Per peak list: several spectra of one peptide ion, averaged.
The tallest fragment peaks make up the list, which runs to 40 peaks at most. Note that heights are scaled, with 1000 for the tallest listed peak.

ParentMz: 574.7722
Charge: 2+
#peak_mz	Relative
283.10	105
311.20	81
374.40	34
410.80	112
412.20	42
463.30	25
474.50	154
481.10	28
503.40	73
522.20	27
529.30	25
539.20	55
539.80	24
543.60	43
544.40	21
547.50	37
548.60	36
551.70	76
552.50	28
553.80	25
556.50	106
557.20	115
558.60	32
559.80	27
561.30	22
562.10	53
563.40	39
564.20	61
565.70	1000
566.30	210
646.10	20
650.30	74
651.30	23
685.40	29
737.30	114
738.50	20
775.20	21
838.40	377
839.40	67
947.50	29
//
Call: YFTSFEAQR
Probability correct: 99%
Modifications: none
Chemical formula: C53H73N13O16
Theoretical neutral mass: 1147.5298 Da
Matched intensity: 60%
Protein match: Protein arg11, mitochondrial (arg11, P31318)
Organism: Schizosaccharomyces pombe
Residues whose order the peaks leave open: Y1-F2, A7-R9
Ions assigned:
  503.40 y4+
  650.30 y5+
  737.30 y6+
  838.40 y7+
  311.20 b2+
  412.20 b3+
  775.20 b6+
  410.80 y7-H2O++
  283.10 a2+
  565.70 parent-H2O++
  651.30 y5+ M+1
  839.40 y7+ M+1

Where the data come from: The sample is from Schizosaccharomyces pombe. Which fragmentation method? CID. MS2 resolution: low (0.5 m/z tolerance).